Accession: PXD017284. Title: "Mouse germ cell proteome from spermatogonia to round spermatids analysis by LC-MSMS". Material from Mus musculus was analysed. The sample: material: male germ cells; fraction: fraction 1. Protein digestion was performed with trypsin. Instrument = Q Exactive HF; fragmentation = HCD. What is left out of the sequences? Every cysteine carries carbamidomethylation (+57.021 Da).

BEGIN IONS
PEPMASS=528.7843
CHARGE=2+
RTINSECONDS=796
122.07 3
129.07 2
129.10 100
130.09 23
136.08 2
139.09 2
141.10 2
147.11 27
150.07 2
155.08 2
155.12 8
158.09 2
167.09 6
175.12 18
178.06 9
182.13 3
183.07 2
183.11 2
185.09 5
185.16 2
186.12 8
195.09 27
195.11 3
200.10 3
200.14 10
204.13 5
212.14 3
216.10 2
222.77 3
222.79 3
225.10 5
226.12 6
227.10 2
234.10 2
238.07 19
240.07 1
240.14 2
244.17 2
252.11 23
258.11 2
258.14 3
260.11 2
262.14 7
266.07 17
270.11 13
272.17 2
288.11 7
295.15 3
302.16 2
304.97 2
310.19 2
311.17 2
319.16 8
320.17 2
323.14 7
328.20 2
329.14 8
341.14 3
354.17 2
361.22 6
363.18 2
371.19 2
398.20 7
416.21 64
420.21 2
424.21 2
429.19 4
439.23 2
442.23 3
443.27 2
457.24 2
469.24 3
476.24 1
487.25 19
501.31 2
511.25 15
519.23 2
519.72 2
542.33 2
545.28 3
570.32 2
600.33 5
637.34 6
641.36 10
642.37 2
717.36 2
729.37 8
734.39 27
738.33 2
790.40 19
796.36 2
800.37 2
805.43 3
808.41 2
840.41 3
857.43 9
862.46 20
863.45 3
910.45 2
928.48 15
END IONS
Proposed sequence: KAQEIAPGDK (prob. 99%)
Modifications: none
Chemical formula: C45H77N13O16
Monoisotopic mass: 1055.5611 Da
Explained intensity: 51%
Bonds covered: 9 of 9
From protein: Peptidyl-prolyl cis-trans isomerase D (Ppid, Q9CR16)
Residues: 332-341
Taxon: Mus musculus
Neutral mass: 1055.554 Da
Order taken from the database: none
Peak annotations: {"y1": 147.11, "y2": 262.14, "y3": 319.16, "y4": 416.21, "y5": 487.25, "y6": 600.33, "y7": 729.37, "y8": 857.43, "y9": 928.48, "b2": 200.14, "b3": 328.20, "b4": 457.24, "b5": 570.32, "b6": 641.36, "b9": 910.45, "y1-H2O": 129.10, "y1-NH3": 130.09, "y4-H2O": 398.20, "y5-H2O": 469.24, "y8-NH3": 840.41, "y8-H2O²⁺": 420.21, "b2-H2O": 182.13, "b2-NH3": 183.11, "b3-H2O": 310.19, "b3-NH3": 311.17, "b4-H2O": 439.23, "a5": 542.33, "internal APG": 226.12, "internal PGD": 270.11, "internal AQE": 329.14, "internal APGD": 341.14, "internal QEI": 371.19, "internal AQEI": 442.23}